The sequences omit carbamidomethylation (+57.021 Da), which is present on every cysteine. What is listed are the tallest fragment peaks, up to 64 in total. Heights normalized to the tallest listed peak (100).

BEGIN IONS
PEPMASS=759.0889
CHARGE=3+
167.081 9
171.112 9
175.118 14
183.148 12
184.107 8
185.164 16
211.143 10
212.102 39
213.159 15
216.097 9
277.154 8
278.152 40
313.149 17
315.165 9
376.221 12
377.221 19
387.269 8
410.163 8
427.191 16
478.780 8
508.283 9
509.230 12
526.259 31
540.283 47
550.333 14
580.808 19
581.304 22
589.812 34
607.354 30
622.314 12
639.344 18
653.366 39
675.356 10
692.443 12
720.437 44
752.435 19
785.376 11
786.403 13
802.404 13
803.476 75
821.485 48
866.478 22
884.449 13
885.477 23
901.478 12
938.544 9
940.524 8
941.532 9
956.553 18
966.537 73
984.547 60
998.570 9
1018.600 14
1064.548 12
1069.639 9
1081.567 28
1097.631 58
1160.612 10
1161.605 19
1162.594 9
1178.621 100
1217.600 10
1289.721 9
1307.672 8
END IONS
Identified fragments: y2 +MK (278.152), y3 +V (377.221), y4 +Y (540.283), y5 +I (653.366), y6 +V (752.435), y7 +N (866.478), y9 +NT (1081.567), y10 +P (1178.621), y10 2+ (589.812), b2 +VL (213.159), b5 +VTH (550.333), b6 +G (607.354), b7 +I (720.437), b8 +T (821.485), b9 +Y (984.547), b10 +L (1097.631), y9-NH3 (1064.548), y10-H2O (1160.612), y10-H2O 2+ (580.808), y10-NH3 2+ (581.304), b8-H2O (803.476), b9-H2O (966.537), a2 (185.164), a7 (692.443), a9 (956.553), a10 (1069.639), internal GI (171.112), internal LP-CO (183.148), internal PN-CO (184.107), internal LP (211.143), internal PN (212.102), internal NT (216.097), internal YL (277.154), internal PNT (313.149), internal TNV (315.165), internal VIY (376.221), internal PNTN (427.191), internal PNTNV (526.259), internal PNTNVI (639.344)
Likeliest peptide: VLVTHGITYLPNTNVIYVMK [0.99]
Chemical formula: C106H171N25O28S
Precursor mass error: +0.1 ppm

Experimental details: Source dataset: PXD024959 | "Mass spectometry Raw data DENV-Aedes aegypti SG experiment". Species listed for the study: Aedes aegypti and Dengue virus. Proteolytic enzyme: trypsin.